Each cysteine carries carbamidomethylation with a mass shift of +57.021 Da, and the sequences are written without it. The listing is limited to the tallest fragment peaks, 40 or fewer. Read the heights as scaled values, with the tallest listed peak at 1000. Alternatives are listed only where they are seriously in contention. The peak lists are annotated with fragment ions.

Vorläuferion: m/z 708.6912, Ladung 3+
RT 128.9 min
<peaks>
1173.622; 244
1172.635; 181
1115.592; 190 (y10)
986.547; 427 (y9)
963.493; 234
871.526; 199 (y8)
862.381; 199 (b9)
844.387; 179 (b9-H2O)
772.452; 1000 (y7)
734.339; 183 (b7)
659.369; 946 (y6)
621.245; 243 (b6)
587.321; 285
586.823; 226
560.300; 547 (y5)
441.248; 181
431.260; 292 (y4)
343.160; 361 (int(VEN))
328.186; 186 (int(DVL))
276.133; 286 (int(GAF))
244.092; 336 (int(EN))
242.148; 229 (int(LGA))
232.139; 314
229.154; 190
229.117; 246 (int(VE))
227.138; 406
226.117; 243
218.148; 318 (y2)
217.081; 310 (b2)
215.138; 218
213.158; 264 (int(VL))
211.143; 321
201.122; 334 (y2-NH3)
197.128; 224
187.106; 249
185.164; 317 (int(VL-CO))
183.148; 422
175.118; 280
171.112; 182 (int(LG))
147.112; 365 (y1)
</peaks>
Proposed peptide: TDADAFLGAFQ(deam)DVLVENVAK
ID confidence: uncertain
Also possible: TDADAFLGAFQDVLVENVAK via the M+1 peak, uncertain
Observed mass: 2123.052 Da

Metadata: Proteolysis: trypsin. Which instrument and fragmentation? Q Exactive Plus and HCD.